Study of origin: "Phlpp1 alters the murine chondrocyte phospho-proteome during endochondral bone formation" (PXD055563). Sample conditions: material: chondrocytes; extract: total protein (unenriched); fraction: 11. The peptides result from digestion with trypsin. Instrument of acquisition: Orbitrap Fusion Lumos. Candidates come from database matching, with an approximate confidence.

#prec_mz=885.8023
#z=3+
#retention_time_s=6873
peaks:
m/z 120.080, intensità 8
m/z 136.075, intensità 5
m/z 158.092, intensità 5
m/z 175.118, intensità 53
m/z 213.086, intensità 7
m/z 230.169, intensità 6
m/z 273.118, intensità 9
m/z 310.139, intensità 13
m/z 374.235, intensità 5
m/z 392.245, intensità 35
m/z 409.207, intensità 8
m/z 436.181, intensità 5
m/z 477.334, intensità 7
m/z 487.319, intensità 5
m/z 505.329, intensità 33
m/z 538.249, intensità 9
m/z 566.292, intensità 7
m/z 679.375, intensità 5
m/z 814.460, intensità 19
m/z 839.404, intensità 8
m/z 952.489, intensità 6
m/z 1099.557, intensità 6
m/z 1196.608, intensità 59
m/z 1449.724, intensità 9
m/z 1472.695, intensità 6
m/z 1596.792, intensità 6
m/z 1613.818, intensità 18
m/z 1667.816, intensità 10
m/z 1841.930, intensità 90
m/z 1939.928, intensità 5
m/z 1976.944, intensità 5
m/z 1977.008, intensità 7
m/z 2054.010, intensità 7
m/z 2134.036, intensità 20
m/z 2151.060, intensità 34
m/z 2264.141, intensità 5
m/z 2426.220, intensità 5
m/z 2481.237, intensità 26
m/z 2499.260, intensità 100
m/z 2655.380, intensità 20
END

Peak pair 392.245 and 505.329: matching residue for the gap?
Peak-to-peak difference 113.084; matches leucine or isoleucine (L/I), residue mass 113.084.

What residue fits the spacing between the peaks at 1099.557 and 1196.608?
The gap equals 97.051 and corresponds to proline (P), which has a residue mass of 97.053.

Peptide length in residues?
The peptide has 19 residues.

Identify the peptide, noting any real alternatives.
(+304.21)-SLPPDVEFNRPFLC(+57.02)ILYDR, probability 99%

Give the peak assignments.
120.080  Imm-F
136.075  Imm-Y
158.092  y(1)-NH3
175.118  y(1)
213.086  int PD
273.118  y(2)-NH3
310.139  int PPD
392.245  b(1)
409.207  int PPDV
436.181  y(3)-NH3
477.334  a(2)
487.319  b(2)-H2O
505.329  b(2)
538.249  int PPDVE
566.292  y(4)
679.375  y(5)
814.460  b(5)
839.404  y(6)
952.489  y(7)
1099.557  y(8)
1196.608  y(9)
1449.724  y(11)-NH3
1596.792  y(12)-NH3
1613.818  y(12)
1841.930  y(14)
1939.928  y(15)-NH3
1977.008  b(14)
2054.010  y(16)
2134.036  y(17)-NH3
2151.060  y(17)
2264.141  y(18)
2655.380  precursor

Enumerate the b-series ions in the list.
b1, b2, b5 and b14.

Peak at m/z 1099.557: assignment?
m/z 1099.557 is assigned as y(8), that is, the last 8 residues (FLCILYDR), charge 1+.

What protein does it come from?
Alpha-1-antiproteinase (SERPINA1, P34955, Bos taurus), residues 381 to 399.

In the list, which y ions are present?
y1, y4, y5, y6, y7, y8, y9, y12, y14, y16, y17 and y18.